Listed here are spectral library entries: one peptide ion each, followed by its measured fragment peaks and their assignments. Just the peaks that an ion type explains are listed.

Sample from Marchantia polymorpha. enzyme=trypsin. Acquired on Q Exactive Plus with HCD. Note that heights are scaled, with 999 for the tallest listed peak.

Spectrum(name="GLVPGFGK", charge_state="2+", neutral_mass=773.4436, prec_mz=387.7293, peakList=[
    (120.081,484,"imm. F"),
    (129.102,277,"y1-H2O+"),
    (130.086,143,"y1-NH3+"),
    (143.118,838,"a2+"),
    (147.112,322,"y1+"),
    (171.112,640,"b2+"),
    (204.134,540,"y2+"),
    (253.142,202,"y5++"),
    (270.180,156,"b3+"),
    (351.201,169,"y3+"),
    (408.220,158,"y4+"),
    (505.275,999,"y5+"),
    (604.344,148,"y6+")
])
Confidence: confident

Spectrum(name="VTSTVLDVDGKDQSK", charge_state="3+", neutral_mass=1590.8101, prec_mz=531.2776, peakList=[
    (129.102,158,"y1-H2O+"),
    (147.112,148,"y1+"),
    (161.091,99,"internal TS-CO"),
    (171.076,91,"internal TS-H2O"),
    (173.128,999,"a2+"),
    (183.112,215,"b2-H2O+"),
    (189.086,162,"internal TS"),
    (201.123,672,"b2+"),
    (229.118,155,"internal LD"),
    (234.144,109,"y2+"),
    (270.144,376,"b3-H2O+"),
    (272.124,140,"internal VDG"),
    (288.155,166,"b3+"),
    (362.204,95,"y3+"),
    (371.191,86,"b4-H2O+"),
    (438.725,100,"y8++"),
    (477.232,108,"y4+"),
    (496.236,107,"y9++"),
    (552.778,306,"y10++"),
    (602.315,155,"y11++"),
    (652.834,109,"y12++"),
    (662.346,243,"y6+"),
    (696.352,285,"y13++"),
    (746.874,147,"y14++"),
    (777.370,328,"y7+"),
    (876.437,211,"y8+"),
    (991.467,467,"y9+"),
    (1104.547,318,"y10+"),
    (1203.608,89,"y11+")
])
Confidence: confident

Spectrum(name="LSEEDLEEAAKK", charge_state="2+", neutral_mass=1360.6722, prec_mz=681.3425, peakList=[
    (102.055,688,"imm. E"),
    (129.102,894,"y1-H2O+"),
    (130.087,275,"y1-NH3+"),
    (147.113,672,"y1+"),
    (173.128,512,"a2+"),
    (183.112,470,"b2-H2O+"),
    (201.123,705,"b2+"),
    (217.082,289,"internal SE"),
    (275.207,355,"y2+"),
    (312.155,400,"b3-H2O+"),
    (346.123,248,"internal SEE"),
    (417.276,276,"y4+"),
    (572.277,426,"y10-H2O++"),
    (581.282,497,"y10++"),
    (624.801,999,"y11++"),
    (675.366,492,"y6+"),
    (788.446,417,"y7+"),
    (903.478,926,"y8+"),
    (1032.506,907,"y9+"),
    (1161.552,660,"y10+")
])
Confidence: confident

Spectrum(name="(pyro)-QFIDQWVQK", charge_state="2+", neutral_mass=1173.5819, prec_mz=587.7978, peakList=[
    (101.071,165,"imm. Q"),
    (120.081,463,"imm. F"),
    (129.102,353,"y1-H2O+"),
    (130.086,445,"y1-NH3+"),
    (147.112,777,"y1+"),
    (201.123,830,"internal ID-CO"),
    (228.134,147,"internal VQ"),
    (229.117,577,"internal ID"),
    (231.114,566,"a2+"),
    (244.092,326,"internal DQ"),
    (257.160,377,"y2-H2O+"),
    (258.143,601,"y2-NH3+"),
    (275.170,524,"y2+"),
    (344.196,219,"a3+"),
    (357.177,189,"internal IDQ"),
    (372.190,344,"b3+"),
    (374.239,389,"y3+"),
    (430.170,299,"internal DQW"),
    (487.217,229,"b4+"),
    (560.318,590,"y4+"),
    (615.278,180,"b5+"),
    (671.348,356,"y5-NH3+"),
    (688.380,371,"y5+"),
    (786.377,245,"y6-NH3+"),
    (801.354,240,"b6+"),
    (803.401,999,"y6+"),
    (916.481,112,"y7+")
])
Confidence: confident